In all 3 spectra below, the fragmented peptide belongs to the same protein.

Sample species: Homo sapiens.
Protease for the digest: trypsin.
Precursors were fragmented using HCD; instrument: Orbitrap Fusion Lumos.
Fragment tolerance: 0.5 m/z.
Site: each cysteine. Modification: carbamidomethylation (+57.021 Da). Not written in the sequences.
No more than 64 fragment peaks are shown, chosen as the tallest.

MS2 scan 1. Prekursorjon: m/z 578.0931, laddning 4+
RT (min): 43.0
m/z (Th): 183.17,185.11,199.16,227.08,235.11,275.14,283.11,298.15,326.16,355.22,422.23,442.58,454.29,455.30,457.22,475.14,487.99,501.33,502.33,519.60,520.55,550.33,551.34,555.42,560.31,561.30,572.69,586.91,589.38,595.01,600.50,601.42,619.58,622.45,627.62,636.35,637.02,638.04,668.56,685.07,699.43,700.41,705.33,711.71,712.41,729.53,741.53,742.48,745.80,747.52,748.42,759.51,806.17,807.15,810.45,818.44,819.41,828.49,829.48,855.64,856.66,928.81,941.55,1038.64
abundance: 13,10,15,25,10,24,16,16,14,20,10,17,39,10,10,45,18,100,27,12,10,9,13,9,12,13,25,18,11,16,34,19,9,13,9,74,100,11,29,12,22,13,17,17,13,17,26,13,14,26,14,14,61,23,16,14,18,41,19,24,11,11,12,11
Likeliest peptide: KPEVPPVKVPEAPIEVVPEKK - 0.99
Matched peaks: 275.14 is y2+, 355.22 is b3+, 454.29 is b4+, 455.30 is b4+ isotope, 487.99 is b9++, 501.33 is y4+, 502.33 is y4+ isotope, 551.34 is b5+, 555.42 is y10++, 600.50 is y5+, 636.35 is b12++, 668.56 is y12++, 685.07 is b13++, 699.43 is y6+, 741.53 is b14++, 747.52 is b7+, 748.42 is b7+ isotope, 806.17 is b15++, 810.45 is y7-H2O+, 828.49 is y7+, 829.48 is y7+ isotope, 855.64 is b16++, 928.81 is y17++, 941.55 is y8+, 1038.64 is y9+

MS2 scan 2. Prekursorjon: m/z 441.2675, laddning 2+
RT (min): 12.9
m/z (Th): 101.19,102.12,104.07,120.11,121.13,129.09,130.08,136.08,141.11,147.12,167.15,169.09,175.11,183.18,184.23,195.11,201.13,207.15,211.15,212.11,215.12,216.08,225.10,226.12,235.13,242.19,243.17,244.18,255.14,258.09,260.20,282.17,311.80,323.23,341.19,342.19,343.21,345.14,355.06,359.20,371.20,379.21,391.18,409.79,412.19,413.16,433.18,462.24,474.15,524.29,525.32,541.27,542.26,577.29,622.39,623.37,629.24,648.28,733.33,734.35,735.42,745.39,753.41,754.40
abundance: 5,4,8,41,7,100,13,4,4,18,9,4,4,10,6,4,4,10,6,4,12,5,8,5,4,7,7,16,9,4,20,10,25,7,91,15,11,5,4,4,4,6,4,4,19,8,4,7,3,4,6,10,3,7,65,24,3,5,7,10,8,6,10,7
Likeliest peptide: KMPLAPPK - 0.99
Matched peaks: 101.19 is a1+, 104.07 is immonium M, 129.09 is y1-H2O+, 147.12 is y1+, 242.19 is b2-H2O+, 243.17 is b2-NH3+, 244.18 is y2+, 260.20 is b2+, 311.80 is y6++, 323.23 is y3-H2O+, 341.19 is y3+, 412.19 is y4+, 524.29 is b5-NH3+, 525.32 is y5+, 541.27 is b5+, 542.26 is b5+ isotope, 622.39 is y6+, 623.37 is y6+ isotope, 753.41 is y7+

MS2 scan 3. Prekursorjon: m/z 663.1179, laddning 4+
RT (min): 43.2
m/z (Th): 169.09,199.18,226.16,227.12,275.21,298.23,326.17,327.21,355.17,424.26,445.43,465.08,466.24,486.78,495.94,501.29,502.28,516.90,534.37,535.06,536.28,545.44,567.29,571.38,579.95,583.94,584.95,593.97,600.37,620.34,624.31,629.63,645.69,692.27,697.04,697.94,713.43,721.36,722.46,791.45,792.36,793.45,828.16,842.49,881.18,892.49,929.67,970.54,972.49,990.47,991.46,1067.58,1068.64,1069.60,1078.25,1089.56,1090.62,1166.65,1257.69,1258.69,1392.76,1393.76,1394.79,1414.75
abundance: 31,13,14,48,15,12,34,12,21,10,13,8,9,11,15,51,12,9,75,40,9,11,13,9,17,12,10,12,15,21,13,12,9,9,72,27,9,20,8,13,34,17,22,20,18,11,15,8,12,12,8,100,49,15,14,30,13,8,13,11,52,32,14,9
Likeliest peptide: APPTKPEAPPATVPEVPQEIVPEKK - 0.99
Matched peaks: 169.09 is b2+, 275.21 is y2+, 445.43 is b9++, 465.08 is y12+++, 501.29 is y4+, 502.28 is y4+ isotope, 534.37 is y9++, 579.95 is b12++, 583.94 is y10++, 600.37 is y5+, 620.34 is b13-H2O++ or y17+++, 629.63 is b13++, 697.04 is y12++, 713.43 is y6+, 721.36 is b7+, 722.46 is b7+ isotope, 792.36 is b8+ or b16++, 842.49 is y7+, 881.18 is y16++, 929.67 is y17++, 970.54 is y8+, 1067.58 is y9+, 1068.64 is y9+ isotope, 1078.25 is y20++, 1166.65 is y10+, 1257.69 is b13+, 1258.69 is b13+ isotope, 1392.76 is y12+, 1393.76 is y12+ isotope

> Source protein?
Isoform 12 of Titin (TTN, Q8WZ42-12).